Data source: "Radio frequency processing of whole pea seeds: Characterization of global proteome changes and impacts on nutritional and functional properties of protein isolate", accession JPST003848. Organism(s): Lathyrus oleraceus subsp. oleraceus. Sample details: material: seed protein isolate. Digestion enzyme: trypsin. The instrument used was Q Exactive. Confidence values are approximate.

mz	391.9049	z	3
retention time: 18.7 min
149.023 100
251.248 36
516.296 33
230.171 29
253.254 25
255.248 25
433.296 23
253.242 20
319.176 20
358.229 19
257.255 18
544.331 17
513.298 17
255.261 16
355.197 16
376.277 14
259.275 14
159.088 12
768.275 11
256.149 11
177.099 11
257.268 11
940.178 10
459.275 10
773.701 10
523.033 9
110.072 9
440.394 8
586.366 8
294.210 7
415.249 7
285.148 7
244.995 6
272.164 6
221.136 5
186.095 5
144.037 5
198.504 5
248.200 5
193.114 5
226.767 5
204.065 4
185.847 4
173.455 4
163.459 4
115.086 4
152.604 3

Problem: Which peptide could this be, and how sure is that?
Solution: [+229.1629]-QTGPQGK[+229.1629]
Confidence: good

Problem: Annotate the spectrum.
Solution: [(230.171, "intact tag"), (358.229, "b1"), (376.277, "y1"), (433.296, "y2"), (459.275, "b2"), (516.296, "b3"), (544.331, "y3-NH3")]

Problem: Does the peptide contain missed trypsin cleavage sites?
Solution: None were missed.

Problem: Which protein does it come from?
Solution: Succinate--CoA ligase [ADP-forming] subunit beta, mitochondrial (KIW84_061735, A0A9D4W4K5, Pisum sativum), residues 120 to 126 (shared; other genes: 1).

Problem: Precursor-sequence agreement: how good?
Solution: Calculation gives m/z 391.9046, hence an error of +0.8 ppm.